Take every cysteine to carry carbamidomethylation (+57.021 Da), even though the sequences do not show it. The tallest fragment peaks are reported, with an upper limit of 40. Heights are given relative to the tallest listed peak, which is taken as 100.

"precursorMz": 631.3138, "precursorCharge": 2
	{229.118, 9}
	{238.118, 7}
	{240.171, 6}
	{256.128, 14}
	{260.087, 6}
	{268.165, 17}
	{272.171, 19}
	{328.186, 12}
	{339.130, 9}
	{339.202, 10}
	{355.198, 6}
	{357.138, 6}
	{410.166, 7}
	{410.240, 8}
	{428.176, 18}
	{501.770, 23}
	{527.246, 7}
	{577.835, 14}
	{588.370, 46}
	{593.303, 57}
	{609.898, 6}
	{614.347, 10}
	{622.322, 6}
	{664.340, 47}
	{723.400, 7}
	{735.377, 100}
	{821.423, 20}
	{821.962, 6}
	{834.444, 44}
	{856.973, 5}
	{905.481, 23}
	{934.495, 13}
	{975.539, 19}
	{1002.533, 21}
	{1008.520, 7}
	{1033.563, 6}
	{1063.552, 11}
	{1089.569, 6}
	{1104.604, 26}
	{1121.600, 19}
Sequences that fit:
1. [Carbamyl]-ESPAVAAPAYSR (0.99)
Mods: carbamylation on the N-terminus
Bond coverage: 7 of 11
From protein: Heat shock protein beta-1 (HSPB1, P04792)
Location: 64-75
Taxon: Homo sapiens
Order taken from the database: P8-R12
Peak labels: 593.303 y5 | 664.340 y6 | 735.377 y7 | 834.444 y8 | 905.481 y9 | 1002.533 y10 | 501.770 y10^2 | 1089.569 y11 | 260.087 b2 | 357.138 b3 | 428.176 b4 | 527.246 b5 | 339.130 b3-18 | 410.166 b4-18 | 238.118 int SPA-18 | 256.128 int SPA | 268.165 int PAV | 339.202 int PAVA | 355.198 int SPAV | 410.240 int PAVAA

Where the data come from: Organism: Homo sapiens. Recorded for this sample: strain: BT-474; material: cultured breast cancer cells; extract: full proteome, hydrophilic strong anion exchange fractionation; fraction: 6. Frag. method: HCD.